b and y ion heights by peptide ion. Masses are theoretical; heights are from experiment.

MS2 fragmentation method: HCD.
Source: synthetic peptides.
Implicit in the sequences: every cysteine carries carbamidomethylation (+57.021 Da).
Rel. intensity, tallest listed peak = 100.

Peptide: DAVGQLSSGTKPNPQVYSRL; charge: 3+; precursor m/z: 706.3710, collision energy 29
x 132.102; y 3; label y1,
x 187.071; y 44; label b2,
x 286.140; y 24; label b3,
x 288.203; y 1; label y2,
x 343.161; y 8; label b4,
x 375.235; y 4; label y3,
x 431.743; y 10; label y7 2+,
x 471.220; y 10; label b5,
x 537.291; y 6; label y9 2+,
x 538.298; y 18; label y4,
x 584.304; y 9; label b6,
x 601.338; y 12; label y10 2+,
x 637.367; y 10; label y5,
x 651.862; y 2; label y11 2+,
x 680.373; y 16; label y12 2+,
x 723.889; y 32; label y13 2+,
x 740.873; y 2; label b15 2+,
x 765.425; y 3; label y6,
x 767.405; y 100; label y14 2+,
x 823.947; y 60; label y15 2+,
x 862.478; y 22; label y7,
x 887.976; y 8; label y16 2+,
x 916.487; y 67; label y17 2+,
x 966.021; y 5; label y18 2+,
x 976.521; y 4; label y8,
x 993.506; y 2; label b19 2+,
x 1073.574; y 71; label y9,
x 1201.669; y 3; label y10,
x 1255.628; y 1; label b13,
x 1359.738; y 2; label y12,
x 1446.770; y 2; label y13,
x 1533.802; y 2; label y14

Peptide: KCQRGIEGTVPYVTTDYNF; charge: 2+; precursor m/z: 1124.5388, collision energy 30
x 280.129; y 12; label y2,
x 289.133; y 2; label b2,
x 443.193; y 3; label y3,
x 565.293; y 11; label b10 2+,
x 573.293; y 5; label b4,
x 613.819; y 5; label b11 2+,
x 695.351; y 18; label b12 2+,
x 743.398; y 3; label b6,
x 744.885; y 23; label b13 2+,
x 760.315; y 10; label y6,
x 795.409; y 12; label b14 2+,
x 845.933; y 3; label b15 2+,
x 859.383; y 3; label y7,
x 872.441; y 15; label b7,
x 903.446; y 36; label b16 2+,
x 929.462; y 3; label b8,
x 984.978; y 9; label b17 2+,
x 1030.510; y 11; label b9,
x 1041.999; y 12; label b18 2+,
x 1119.499; y 31; label y9,
x 1129.578; y 100; label b10,
x 1226.631; y 3; label b11,
x 1389.694; y 8; label b12,
x 1488.763; y 10; label b13

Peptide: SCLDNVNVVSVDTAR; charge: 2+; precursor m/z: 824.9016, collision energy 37
x 175.119; y 30; label y1,
x 246.156; y 8; label y2,
x 248.070; y 67; label b2,
x 347.204; y 76; label y3,
x 361.154; y 8; label b3,
x 462.231; y 20; label y4,
x 476.181; y 18; label b4,
x 561.299; y 8; label y5,
x 590.224; y 7; label b5,
x 648.331; y 51; label y6,
x 689.292; y 9; label b6,
x 747.400; y 65; label y7,
x 846.468; y 27; label y8,
x 902.404; y 3; label b8,
x 960.511; y 100; label y9,
x 1059.579; y 25; label y10,
x 1173.622; y 25; label y11,
x 1288.649; y 25; label y12,
x 1401.733; y 13; label y13

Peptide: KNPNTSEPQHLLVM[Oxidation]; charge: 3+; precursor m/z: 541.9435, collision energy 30
x 166.053; y 100; label y1,
x 243.145; y 8; label b2,
x 265.122; y 19; label y2,
x 278.148; y 1; label b5 2+,
x 378.206; y 2; label y3,
x 427.234; y 12; label y7 2+,
x 454.241; y 3; label b4,
x 555.289; y 7; label b5,
x 567.270; y 35; label b10 2+,
x 623.812; y 46; label b11 2+,
x 628.349; y 3; label y5,
x 642.321; y 6; label b6,
x 680.354; y 44; label b12 2+,
x 729.889; y 20; label b13 2+,
x 771.363; y 10; label b7,
x 853.460; y 20; label y7,
x 982.503; y 2; label y8,
x 996.474; y 6; label b9

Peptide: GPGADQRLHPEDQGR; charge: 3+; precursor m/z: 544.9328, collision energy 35
x 155.081; y 33; label b2,
x 175.119; y 20; label y1,
x 212.103; y 18; label b3,
x 283.140; y 8; label b4,
x 351.164; y 90; label y6 2+,
x 360.199; y 35; label y3,
x 466.738; y 28; label b9 2+,
x 475.226; y 20; label y4,
x 554.286; y 10; label y9 2+,
x 604.269; y 20; label y5,
x 618.316; y 53; label y10 2+,
x 637.300; y 10; label b12 2+,
x 675.829; y 22; label y11 2+,
x 682.327; y 27; label b7,
x 701.321; y 62; label y6,
x 701.329; y 62; label b13 2+,
x 711.348; y 31; label y12 2+,
x 739.858; y 100; label y13 2+,
x 795.411; y 17; label b8,
x 932.470; y 22; label b9

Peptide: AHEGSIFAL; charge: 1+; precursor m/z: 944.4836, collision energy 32
x 209.103; y 100; label b2,
x 338.146; y 57; label b3,
x 395.167; y 18; label b4,
x 482.199; y 51; label b5,
x 595.283; y 31; label b6,
x 742.352; y 29; label b7,
x 813.389; y 14; label b8,
x 873.446; y 7; label y8

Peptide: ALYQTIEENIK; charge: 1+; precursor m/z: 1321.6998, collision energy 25
x 147.113; y 2; label y1,
x 348.192; y 5; label b3,
x 374.240; y 29; label y3,
x 476.250; y 15; label b4,
x 503.282; y 60; label y4,
x 577.298; y 37; label b5,
x 632.325; y 74; label y5,
x 690.382; y 33; label b6,
x 745.409; y 32; label y6,
x 819.425; y 30; label b7,
x 846.457; y 39; label y7,
x 948.467; y 39; label b8,
x 974.515; y 19; label y8,
x 1062.510; y 51; label b9,
x 1137.579; y 31; label y9,
x 1175.594; y 100; label b10

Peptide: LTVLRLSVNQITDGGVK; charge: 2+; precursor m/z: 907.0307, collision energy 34
x 147.113; y 52; label y1,
x 215.139; y 17; label b2,
x 246.181; y 17; label y2,
x 303.203; y 20; label y3,
x 314.207; y 5; label b3,
x 360.224; y 100; label y4,
x 427.292; y 4; label b4,
x 475.251; y 33; label y5,
x 498.814; y 8; label b9 2+,
x 562.843; y 16; label b10 2+,
x 576.299; y 47; label y6,
x 583.393; y 21; label b5,
x 619.385; y 4; label b11 2+,
x 669.909; y 6; label b12 2+,
x 689.383; y 12; label y7,
x 696.477; y 6; label b6,
x 755.933; y 5; label b14 2+,
x 783.509; y 12; label b7,
x 799.965; y 4; label y15 2+,
x 882.577; y 24; label b8,
x 931.484; y 8; label y9,
x 996.620; y 32; label b9,
x 1117.585; y 12; label y11,
x 1124.679; y 47; label b10,
x 1230.669; y 8; label y12,
x 1237.763; y 24; label b11,
x 1338.810; y 10; label b12,
x 1386.770; y 5; label y13,
x 1453.837; y 63; label b13,
x 1567.880; y 26; label b15,
x 1666.949; y 12; label b16

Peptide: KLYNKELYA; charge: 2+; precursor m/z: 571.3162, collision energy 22
x 242.186; y 11; label b2,
x 253.118; y 36; label y2,
x 366.202; y 3; label y3,
x 405.250; y 9; label b3,
x 445.261; y 9; label b7 2+,
x 495.245; y 1; label y4,
x 519.293; y 4; label b4,
x 526.792; y 100; label b8 2+,
x 623.340; y 3; label y5,
x 647.388; y 5; label b5,
x 737.383; y 6; label y6,
x 776.430; y 5; label b6,
x 889.514; y 32; label b7,
x 900.446; y 29; label y7,
x 1013.530; y 28; label y8

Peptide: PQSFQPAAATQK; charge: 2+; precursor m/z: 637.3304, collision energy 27
x 147.113; y 11; label y1,
x 226.119; y 85; label b2,
x 275.171; y 5; label y2,
x 313.151; y 29; label b3,
x 376.219; y 13; label y3,
x 447.256; y 12; label y4,
x 460.219; y 12; label b4,
x 518.293; y 8; label y5,
x 588.278; y 31; label b5,
x 588.804; y 10; label y11 2+,
x 686.383; y 100; label y7,
x 756.367; y 4; label b7,
x 814.442; y 17; label y8,
x 827.405; y 8; label b8,
x 898.442; y 6; label b9,
x 961.510; y 18; label y9,
x 999.489; y 3; label b10,
x 1048.542; y 99; label y10,
x 1127.548; y 4; label b11,
x 1176.601; y 7; label y11

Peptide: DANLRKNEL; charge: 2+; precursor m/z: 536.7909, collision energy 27
x 187.071; y 14; label b2,
x 261.145; y 3; label y2,
x 301.114; y 15; label b3,
x 375.187; y 5; label y3,
x 406.722; y 18; label b7 2+,
x 414.198; y 3; label b4,
x 443.759; y 34; label y7 2+,
x 471.244; y 91; label b8 2+,
x 479.277; y 100; label y8 2+,
x 503.282; y 8; label y4,
x 570.299; y 13; label b5,
x 659.383; y 11; label y5,
x 698.394; y 23; label b6,
x 772.468; y 12; label y6,
x 812.437; y 15; label b7,
x 886.510; y 20; label y7,
x 941.480; y 4; label b8

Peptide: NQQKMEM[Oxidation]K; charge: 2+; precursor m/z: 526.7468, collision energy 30
x 147.113; y 63; label y1,
x 243.109; y 100; label b2,
x 294.148; y 77; label y2,
x 371.167; y 35; label b3,
x 380.176; y 3; label b6 2+,
x 405.696; y 11; label y6 2+,
x 423.191; y 26; label y3,
x 469.725; y 33; label y7 2+,
x 499.262; y 9; label b4,
x 554.231; y 75; label y4,
x 630.303; y 18; label b5,
x 682.326; y 56; label y5,
x 759.345; y 51; label b6,
x 810.385; y 97; label y6,
x 906.381; y 15; label b7

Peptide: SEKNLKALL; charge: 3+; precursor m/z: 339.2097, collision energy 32
x 132.102; y 100; label y1,
x 217.082; y 33; label b2,
x 245.186; y 7; label y2,
x 345.177; y 15; label b3,
x 386.222; y 13; label b7 2+,
x 444.318; y 20; label y4,
x 459.220; y 54; label b4,
x 572.304; y 50; label b5,
x 771.436; y 9; label b7